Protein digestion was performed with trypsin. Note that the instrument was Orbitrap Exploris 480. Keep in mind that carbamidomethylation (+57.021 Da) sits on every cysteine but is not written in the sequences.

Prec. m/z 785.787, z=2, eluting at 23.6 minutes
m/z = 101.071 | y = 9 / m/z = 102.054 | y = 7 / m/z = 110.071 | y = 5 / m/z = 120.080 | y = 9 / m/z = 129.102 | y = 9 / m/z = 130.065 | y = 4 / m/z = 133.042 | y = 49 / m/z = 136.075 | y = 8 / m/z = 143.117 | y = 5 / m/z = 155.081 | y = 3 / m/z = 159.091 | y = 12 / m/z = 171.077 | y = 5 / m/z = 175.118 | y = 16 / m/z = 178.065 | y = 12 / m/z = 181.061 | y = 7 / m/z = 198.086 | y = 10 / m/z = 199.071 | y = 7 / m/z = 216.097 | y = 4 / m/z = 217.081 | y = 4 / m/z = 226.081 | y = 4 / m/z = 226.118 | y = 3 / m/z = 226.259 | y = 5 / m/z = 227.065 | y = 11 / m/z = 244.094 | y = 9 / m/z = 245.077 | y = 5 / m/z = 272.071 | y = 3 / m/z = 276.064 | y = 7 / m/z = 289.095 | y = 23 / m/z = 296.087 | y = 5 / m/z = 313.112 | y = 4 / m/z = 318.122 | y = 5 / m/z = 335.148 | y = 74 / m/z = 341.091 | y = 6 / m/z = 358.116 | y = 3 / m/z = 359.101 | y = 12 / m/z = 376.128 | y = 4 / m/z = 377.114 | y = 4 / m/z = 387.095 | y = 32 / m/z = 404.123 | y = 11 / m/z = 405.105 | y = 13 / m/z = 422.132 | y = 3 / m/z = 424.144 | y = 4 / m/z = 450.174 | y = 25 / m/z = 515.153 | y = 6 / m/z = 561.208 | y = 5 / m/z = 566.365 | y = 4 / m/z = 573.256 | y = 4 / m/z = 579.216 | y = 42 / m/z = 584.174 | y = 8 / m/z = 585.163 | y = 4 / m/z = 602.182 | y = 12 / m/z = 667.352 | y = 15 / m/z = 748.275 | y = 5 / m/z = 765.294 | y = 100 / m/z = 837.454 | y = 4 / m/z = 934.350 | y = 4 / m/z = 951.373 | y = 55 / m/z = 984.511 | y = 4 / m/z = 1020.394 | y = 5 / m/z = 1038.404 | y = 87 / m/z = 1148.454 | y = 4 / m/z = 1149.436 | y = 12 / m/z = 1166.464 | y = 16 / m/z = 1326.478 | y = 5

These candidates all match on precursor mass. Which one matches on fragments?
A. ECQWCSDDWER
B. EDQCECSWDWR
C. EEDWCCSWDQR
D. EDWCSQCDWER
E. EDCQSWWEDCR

Option E.

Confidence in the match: 99%
Interpreted peaks: 765.294 y5 | 1038.404 y7 | 335.148 y2 | 951.373 y6 | 133.042 imm. C(cam) | 579.216 y4 | 387.095 b3-H2O | 450.174 y3 | 289.095 int(CQ) | 1166.464 y8 | 175.118 y1 | 405.105 b3 | 159.091 imm. W | 602.182 b5-H2O | 1149.436 y8-NH3 | 404.123 int(DCQ) | 227.065 b2-H2O | 198.086 int(QS-H2O) | 101.071 imm. Q | 102.054 a1 | 276.064 int(DC) | 515.153 b4-H2O | 318.122 y2-NH3 | 748.275 y5-NH3 | 561.208 y4-H2O | 245.077 b2 | 1020.394 y7-H2O | 216.097 int(QS) | 1148.454 y8-H2O | 376.128 int(CQS) | 217.081 a2 | 377.114 a3 | 934.350 y6-NH3 | 358.116 int(CQS-H2O)